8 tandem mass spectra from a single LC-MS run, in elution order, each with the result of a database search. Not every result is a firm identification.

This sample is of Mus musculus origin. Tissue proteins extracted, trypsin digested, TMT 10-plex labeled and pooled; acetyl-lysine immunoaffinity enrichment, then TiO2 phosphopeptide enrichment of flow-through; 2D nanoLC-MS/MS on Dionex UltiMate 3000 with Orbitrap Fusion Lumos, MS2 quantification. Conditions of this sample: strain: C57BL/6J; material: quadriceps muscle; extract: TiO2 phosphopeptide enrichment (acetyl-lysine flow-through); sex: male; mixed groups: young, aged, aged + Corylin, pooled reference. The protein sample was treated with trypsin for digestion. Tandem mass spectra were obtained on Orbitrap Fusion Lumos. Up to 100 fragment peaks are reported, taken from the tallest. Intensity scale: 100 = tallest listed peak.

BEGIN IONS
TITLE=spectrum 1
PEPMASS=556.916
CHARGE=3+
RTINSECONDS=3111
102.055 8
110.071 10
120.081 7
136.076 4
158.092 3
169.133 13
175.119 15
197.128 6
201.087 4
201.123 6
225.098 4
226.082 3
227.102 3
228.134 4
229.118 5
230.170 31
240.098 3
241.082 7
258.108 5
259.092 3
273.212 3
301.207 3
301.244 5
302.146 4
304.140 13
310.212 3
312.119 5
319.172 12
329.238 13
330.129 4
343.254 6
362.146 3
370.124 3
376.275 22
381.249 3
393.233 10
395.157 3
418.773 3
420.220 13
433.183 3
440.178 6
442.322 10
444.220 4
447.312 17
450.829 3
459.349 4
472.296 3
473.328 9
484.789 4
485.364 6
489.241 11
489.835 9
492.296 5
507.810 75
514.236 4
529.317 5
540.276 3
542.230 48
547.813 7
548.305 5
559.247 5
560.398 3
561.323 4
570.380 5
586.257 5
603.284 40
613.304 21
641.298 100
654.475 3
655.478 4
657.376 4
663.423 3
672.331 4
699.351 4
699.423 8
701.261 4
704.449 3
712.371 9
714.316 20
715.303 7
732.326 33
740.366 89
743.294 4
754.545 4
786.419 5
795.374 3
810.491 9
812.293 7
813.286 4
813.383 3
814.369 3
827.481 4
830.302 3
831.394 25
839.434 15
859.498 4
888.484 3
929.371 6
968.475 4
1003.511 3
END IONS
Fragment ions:
y(1)+ +R	175.119
y(3)+ +GS	319.172
y(4)+ +T	420.220
y(6)+ +NS(ph)	701.261
y(7)+ +E	830.302
y(8)+ +V	929.371
b(1)+ +(tmt)-Y	393.233
b(2)+ +C(mmts)	542.230
b(3)+ +V	641.298
b(4)+ +V	740.366
b(5)+ +V	839.434
b(6)+ +E	968.475
y(1)-NH3+	158.092
y(3)-NH3+	302.146
y(5)-H3PO4+	489.241
y(6)-H3PO4+	603.284
y(7)-H3PO4+	732.326
y(7)-H2O+	812.293
y(8)-H3PO4+	831.394
a(2)+	514.236
a(3)+	613.304
a(4)+	712.371
int. VE-CO	201.123
int. VE	229.118
E immonium	102.055
Y immonium	136.076
cleaved tag	230.170
Peptide: (tmt)-YC(mmts)VVVENS(ph)TGSR - 0.95

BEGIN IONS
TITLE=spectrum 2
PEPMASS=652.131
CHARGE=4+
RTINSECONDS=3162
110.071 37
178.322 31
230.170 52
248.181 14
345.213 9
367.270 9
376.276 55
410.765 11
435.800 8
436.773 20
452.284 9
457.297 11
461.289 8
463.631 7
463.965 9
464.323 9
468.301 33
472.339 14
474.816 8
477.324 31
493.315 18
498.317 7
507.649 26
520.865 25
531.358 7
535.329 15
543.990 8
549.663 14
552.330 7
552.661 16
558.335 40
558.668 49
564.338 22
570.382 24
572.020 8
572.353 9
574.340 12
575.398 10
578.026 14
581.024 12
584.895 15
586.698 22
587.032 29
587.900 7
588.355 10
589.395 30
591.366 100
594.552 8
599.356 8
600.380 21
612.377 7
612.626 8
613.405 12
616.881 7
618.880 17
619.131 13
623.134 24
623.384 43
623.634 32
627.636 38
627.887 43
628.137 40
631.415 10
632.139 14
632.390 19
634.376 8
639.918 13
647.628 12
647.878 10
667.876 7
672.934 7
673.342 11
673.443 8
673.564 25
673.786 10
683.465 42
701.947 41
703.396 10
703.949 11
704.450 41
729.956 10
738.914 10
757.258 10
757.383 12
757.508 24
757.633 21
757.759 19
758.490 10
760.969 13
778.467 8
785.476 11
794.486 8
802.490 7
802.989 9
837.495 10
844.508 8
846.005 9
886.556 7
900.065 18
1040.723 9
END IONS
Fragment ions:
y(1)+ +K(tmt)	376.276
y(2)++ +K(tmt)	367.270
y(4)++ +NT	474.816
y(5)++ +I	531.358
y(6)++ +L	587.900
y(7)++ +S	631.415
b(2)+ +(tmt)-VQ	457.297
b(3)+ +L	570.382
b(4)+ +L	683.465
b(5)++ +H	410.765
b(6)++ +T	461.289
y(8)-H3PO4++	672.934
y(9)-H3PO4++	729.956
y(11)-H3PO4++	844.508
b(6)-H2O++	452.284
p-H3PO4++++	627.636
p-H2O++++	647.628
p-NH3++++	647.878
H immonium	110.071
cleaved tag	230.170
p-H3PO4++++ isotope	627.887
p-H3PO4++++ 2nd isotope	628.137
Peptide: (tmt)-VQLLHTQNT(ph)SLINTK(tmt)K(tmt) - 0.55; else (tmt)-VQLLHT(ph)QNTSLINTK(tmt)K(tmt) - 0.25; else (tmt)-VQLLHTQNTS(ph)LINTK(tmt)K(tmt) - 0.15

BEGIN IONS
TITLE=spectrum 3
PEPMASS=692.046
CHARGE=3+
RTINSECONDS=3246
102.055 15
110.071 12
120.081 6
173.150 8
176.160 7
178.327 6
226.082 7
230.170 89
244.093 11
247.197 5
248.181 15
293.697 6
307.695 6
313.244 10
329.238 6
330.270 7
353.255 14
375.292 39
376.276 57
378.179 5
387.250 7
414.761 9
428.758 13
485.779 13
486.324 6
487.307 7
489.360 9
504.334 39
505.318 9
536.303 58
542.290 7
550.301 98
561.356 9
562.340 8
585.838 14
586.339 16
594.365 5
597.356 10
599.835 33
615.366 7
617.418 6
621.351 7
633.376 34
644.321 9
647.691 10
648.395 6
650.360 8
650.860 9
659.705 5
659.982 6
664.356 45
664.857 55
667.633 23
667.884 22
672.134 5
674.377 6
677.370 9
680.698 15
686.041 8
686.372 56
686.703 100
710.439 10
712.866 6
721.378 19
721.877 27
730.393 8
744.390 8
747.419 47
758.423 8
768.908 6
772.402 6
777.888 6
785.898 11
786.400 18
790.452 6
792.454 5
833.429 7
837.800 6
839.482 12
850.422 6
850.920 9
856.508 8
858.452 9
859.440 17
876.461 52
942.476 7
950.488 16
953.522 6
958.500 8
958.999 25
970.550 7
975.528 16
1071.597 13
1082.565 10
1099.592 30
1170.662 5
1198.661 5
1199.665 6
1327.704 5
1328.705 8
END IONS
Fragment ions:
y(1)+ +K(tmt)	376.276
y(2)+ +Q	504.334
y(3)+ +E	633.376
y(4)+ +N	747.419
y(5)+ +E	876.461
y(6)+ +V	975.528
b(1)+ +(tmt)-V	329.238
b(3)++ +RE	307.695
b(5)+ +LE	856.508
b(5)++	428.758
b(6)+ +N	970.550
b(6)++	485.779
b(7)+ +E	1099.592
b(7)++	550.301
b(8)+ +V	1198.661
b(8)++	599.835
b(9)+ +E	1327.704
b(9)++	664.356
b(10)++ +N	721.378
b(11)++ +E	785.898
y(2)-H2O+	486.324
y(2)-NH3+	487.307
y(3)-H2O+	615.366
y(4)-NH3+	730.393
y(5)-H2O+	858.452
y(5)-NH3+	859.440
y(6)-NH3+	958.500
b(3)-NH3+	597.356
b(4)-NH3+	710.439
b(5)-NH3+	839.482
b(6)-NH3+	953.522
b(7)-NH3+	1082.565
b(10)-NH3++	712.866
a(7)+	1071.597
a(8)+	1170.662
p-H2O+++	686.041
p-NH3+++	686.372
int. EN-H2O	226.082
int. EN	244.093
E immonium	102.055
cleaved tag	230.170
b(9)++ isotope	664.857
p-NH3+++ isotope	686.703
b(10)++ isotope	721.877
b(11)++ isotope	786.400
b(8)+ isotope	1199.665
Peptide: (tmt)-VRELENEVENEQK(tmt) - 0.99

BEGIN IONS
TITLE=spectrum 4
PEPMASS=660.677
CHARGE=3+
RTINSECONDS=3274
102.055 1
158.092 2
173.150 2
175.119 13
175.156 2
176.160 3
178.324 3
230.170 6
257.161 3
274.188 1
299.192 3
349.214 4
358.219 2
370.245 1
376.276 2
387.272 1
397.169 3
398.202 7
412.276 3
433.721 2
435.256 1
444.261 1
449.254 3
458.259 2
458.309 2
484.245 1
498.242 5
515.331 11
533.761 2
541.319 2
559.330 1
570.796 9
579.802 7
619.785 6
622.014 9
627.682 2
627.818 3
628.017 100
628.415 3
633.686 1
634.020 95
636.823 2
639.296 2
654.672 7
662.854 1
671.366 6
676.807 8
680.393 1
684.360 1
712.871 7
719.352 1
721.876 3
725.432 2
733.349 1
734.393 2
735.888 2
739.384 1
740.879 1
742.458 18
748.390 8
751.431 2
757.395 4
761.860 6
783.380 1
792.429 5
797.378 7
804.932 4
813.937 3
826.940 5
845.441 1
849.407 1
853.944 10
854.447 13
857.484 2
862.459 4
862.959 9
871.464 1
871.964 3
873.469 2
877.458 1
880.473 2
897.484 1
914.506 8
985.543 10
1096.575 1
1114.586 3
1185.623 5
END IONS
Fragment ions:
y(1)+ +R	175.119
y(2)+ +V	274.188
y(3)+ +L	387.272
y(4)+ +A	458.309
y(5)+ +G	515.331
y(6)+ +L	628.415
y(7)+ +N	742.458
y(8)+ +D	857.484
y(9)+ +G	914.506
y(10)+ +A	985.543
y(11)+ +E	1114.586
y(12)+ +A	1185.623
y(13)++ +R	671.366
y(14)++ +E	735.888
y(15)++ +L	792.429
b(1)+ +(tmt)-S(ph)	397.169
b(3)+ +LE	639.296
b(4)++ +R	398.202
b(5)++ +A	433.721
b(6)++ +E	498.242
b(7)++ +A	533.761
b(9)++ +GD	619.785
b(10)++ +N	676.807
b(11)++ +L	733.349
b(12)++ +G	761.860
b(13)++ +A	797.378
y(1)-NH3+	158.092
y(2)-NH3+	257.161
y(3)-NH3+	370.245
y(7)-NH3+	725.432
y(11)-H2O+	1096.575
y(13)-NH3++	662.854
b(2)-H3PO4+	412.276
b(3)-H3PO4+	541.319
b(4)-H3PO4++	349.214
b(5)-NH3+	849.407
b(6)-H3PO4++	449.254
b(9)-H3PO4++	570.796
b(10)-H3PO4++	627.818
b(11)-H3PO4++	684.360
b(12)-H3PO4++	712.871
b(13)-H3PO4++	748.390
b(14)-H3PO4++	804.932
p-H3PO4+++	628.017
p-H2O+++	654.672
E immonium	102.055
cleaved tag	230.170
Peptide: (tmt)-S(ph)LERAEAGDNLGALVR - 0.99

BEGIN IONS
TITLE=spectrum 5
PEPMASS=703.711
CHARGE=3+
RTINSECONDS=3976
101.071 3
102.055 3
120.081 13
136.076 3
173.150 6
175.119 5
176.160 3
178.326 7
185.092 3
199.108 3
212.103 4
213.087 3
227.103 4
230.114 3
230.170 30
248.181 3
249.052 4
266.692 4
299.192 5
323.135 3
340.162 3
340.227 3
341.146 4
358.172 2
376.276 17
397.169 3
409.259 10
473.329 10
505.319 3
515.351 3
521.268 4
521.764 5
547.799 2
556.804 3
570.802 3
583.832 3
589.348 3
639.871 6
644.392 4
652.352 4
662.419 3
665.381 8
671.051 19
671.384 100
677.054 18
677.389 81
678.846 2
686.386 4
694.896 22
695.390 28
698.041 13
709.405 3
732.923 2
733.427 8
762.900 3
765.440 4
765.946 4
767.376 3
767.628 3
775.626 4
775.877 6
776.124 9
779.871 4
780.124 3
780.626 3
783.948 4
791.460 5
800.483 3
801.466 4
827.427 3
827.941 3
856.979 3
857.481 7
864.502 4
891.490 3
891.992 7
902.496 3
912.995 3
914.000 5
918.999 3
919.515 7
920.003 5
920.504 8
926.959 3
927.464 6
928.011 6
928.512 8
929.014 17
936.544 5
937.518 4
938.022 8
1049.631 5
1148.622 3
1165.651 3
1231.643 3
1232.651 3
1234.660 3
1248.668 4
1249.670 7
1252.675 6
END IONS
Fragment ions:
y(1)+ +K(tmt)	376.276
y(2)++ +R	266.692
y(5)++ +GVE	409.259
y(8)+ +FSN	1165.651
y(11)++ +SLV	732.923
y(13)++ +FT	856.979
b(1)+ +(tmt)-S(ph)	397.169
y(2)-NH3+	515.351
y(3)-NH3+	644.392
y(5)-NH3+	800.483
y(8)-NH3+	1148.622
p-H3PO4+++	671.051
p-NH3+++	698.041
E immonium	102.055
F immonium	120.081
cleaved tag	230.170
Peptide: (tmt)-S(ph)FTSLVFSNGVERK(tmt) - 0.50; else (tmt)-SFTSLVFS(ph)NGVERK(tmt) - 0.35

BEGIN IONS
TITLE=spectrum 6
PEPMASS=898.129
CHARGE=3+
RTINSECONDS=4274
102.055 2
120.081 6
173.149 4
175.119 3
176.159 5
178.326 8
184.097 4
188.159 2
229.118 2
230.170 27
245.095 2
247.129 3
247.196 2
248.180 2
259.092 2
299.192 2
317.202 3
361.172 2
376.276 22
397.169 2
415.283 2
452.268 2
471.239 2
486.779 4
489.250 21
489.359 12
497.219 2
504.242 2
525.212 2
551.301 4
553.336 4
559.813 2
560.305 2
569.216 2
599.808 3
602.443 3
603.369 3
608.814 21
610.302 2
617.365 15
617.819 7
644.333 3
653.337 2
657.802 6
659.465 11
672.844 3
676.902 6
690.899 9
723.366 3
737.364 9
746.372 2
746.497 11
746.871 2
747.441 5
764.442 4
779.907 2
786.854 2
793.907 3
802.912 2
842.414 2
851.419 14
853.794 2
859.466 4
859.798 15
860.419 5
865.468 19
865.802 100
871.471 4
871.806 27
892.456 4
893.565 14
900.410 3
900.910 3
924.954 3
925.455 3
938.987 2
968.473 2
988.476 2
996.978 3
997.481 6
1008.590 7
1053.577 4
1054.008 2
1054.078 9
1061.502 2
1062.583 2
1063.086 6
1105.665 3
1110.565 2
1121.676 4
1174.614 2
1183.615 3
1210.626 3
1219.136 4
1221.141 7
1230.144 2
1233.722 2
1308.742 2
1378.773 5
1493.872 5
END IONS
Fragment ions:
y(1)+ +K(tmt)	376.276
y(2)+ +L	489.359
y(3)+ +L	602.443
y(4)+ +G	659.465
y(5)+ +S	746.497
y(6)+ +F	893.565
y(7)+ +D	1008.590
y(8)+ +L	1121.676
y(11)+ +AGE	1378.773
b(1)+ +(tmt)-S	317.202
b(3)+ +GD	489.250
b(5)++ +GK(tmt)	452.268
b(8)++ +S(ph)ED	657.802
b(13)++	900.410
y(16)-H3PO4++	1053.577
b(3)-H2O+	471.239
b(6)-H3PO4++	486.779
b(7)-H3PO4++	551.301
b(8)-H3PO4++	608.814
b(9)-H3PO4++	644.333
b(10)-H3PO4++	672.844
b(11)-H3PO4++	737.364
b(12)-H3PO4++	793.907
b(13)-H3PO4++	851.419
b(14)-H3PO4++	924.954
b(15)-H3PO4++	968.473
b(16)-H3PO4++	996.978
p-H3PO4+++	865.468
p-NH3+++	892.456
E immonium	102.055
F immonium	120.081
cleaved tag	230.170
b(13)++ isotope	900.910
b(14)-H3PO4++ isotope	925.455
b(16)-H3PO4++ isotope	997.481
y(16)-H3PO4++ isotope	1054.078
Peptide: (tmt)-SGDGK(tmt)S(ph)EDAGELDFSGLLK(tmt) - 0.90; else (tmt)-S(ph)GDGK(tmt)SEDAGELDFSGLLK(tmt) - 0.10

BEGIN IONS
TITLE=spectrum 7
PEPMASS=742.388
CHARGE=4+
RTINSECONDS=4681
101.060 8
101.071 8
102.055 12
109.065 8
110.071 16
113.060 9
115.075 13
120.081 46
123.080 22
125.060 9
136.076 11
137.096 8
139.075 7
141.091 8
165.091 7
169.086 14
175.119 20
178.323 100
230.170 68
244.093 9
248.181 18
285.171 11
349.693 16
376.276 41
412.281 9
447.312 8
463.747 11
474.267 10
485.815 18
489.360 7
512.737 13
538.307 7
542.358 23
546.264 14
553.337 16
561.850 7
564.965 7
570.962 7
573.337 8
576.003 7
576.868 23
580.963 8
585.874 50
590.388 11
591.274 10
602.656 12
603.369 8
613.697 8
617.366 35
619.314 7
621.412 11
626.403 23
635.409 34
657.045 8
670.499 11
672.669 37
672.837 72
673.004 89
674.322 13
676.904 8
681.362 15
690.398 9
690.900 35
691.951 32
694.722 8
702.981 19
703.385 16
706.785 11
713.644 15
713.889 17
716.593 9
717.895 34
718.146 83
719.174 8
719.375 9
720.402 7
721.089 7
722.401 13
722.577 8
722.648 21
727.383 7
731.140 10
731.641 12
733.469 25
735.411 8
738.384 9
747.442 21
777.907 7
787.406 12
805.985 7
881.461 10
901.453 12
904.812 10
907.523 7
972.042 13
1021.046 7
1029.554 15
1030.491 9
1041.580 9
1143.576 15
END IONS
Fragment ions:
y(1)+ +R	175.119
y(4)+ +ENQ	546.264
y(5)+ +Q	674.322
y(6)+ +L	787.406
y(7)+ +N	901.453
y(8)+ +E	1030.491
y(9)+ +I	1143.576
y(13)++	907.523
y(14)++ +E	972.042
y(15)++ +D	1029.554
b(6)++	512.737
b(10)+++	570.962
b(14)+++	727.383
y(15)-NH3++	1021.046
b(3)-H3PO4++	285.171
b(4)-H3PO4++	349.693
b(6)-H3PO4++	463.747
b(14)-H3PO4++	1041.580
p-H3PO4++++	717.895
Q immonium	101.071
E immonium	102.055
cleaved tag	230.170
p-H3PO4++++ isotope	718.146
Peptide: (tmt)-RNS(ph)EIDELK(tmt)SLIENLQENQR - 0.90

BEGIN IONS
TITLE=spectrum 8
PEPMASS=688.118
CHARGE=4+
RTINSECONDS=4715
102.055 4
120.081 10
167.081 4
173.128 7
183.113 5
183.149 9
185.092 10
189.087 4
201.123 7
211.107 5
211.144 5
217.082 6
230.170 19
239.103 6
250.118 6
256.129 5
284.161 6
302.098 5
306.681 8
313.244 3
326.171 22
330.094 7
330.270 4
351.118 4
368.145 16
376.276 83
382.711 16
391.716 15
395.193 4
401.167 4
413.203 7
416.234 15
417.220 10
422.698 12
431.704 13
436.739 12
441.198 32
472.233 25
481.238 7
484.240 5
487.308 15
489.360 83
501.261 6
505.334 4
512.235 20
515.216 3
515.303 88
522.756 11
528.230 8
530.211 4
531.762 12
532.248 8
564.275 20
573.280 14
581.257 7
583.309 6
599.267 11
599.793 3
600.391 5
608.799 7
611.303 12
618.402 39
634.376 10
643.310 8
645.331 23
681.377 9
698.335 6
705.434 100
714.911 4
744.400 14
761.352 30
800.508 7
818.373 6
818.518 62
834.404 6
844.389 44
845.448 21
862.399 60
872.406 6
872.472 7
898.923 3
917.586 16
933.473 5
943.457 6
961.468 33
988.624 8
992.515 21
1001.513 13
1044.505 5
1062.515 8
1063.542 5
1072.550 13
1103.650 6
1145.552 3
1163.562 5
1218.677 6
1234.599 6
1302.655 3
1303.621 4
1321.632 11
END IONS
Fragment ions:
y(1)+ +K(tmt)	376.276
y(2)+ +L	489.360
y(3)+ +E	618.402
y(4)+ +S	705.434
y(5)+ +L	818.518
y(6)+ +V	917.586
y(7)+ +A	988.624
y(8)+ +D	1103.650
y(9)+ +D	1218.677
y(11)++ +PL	714.911
b(2)+ +(tmt)-GE	416.234
b(3)+ +V	515.303
b(5)+ +PC(mmts)	761.352
b(6)+ +T	862.399
b(7)+ +V	961.468
b(8)+ +T	1062.515
b(9)+ +T	1163.562
b(10)+ +A	1234.599
b(11)+ +S	1321.632
y(3)-H2O+	600.391
y(5)-H2O+	800.508
b(6)-H2O+	844.389
b(7)-H2O+	943.457
b(8)-H2O+	1044.505
b(9)-H2O+	1145.552
b(11)-H2O+	1303.621
a(3)+	487.308
a(6)+	834.404
a(7)+	933.473
int. SP-H2O	167.081
int. TV-CO	173.128
int. TV-H2O	183.113
int. PL-CO	183.149
int. SP	185.092
int. SE-CO	189.087
int. TV	201.123
int. PL	211.144
int. SE	217.082
int. ASP	256.129
int. DDA	302.098
int. EVP	326.171
int. DDAV	401.167
int. SPLD	413.203
int. PLDD	441.198
int. PLDDA	512.235
int. PLDDAV	611.303
E immonium	102.055
cleaved tag	230.170
Peptide: (tmt)-GEVPC(mmts)TVTTASPLDDAVLSELK(tmt) - 0.99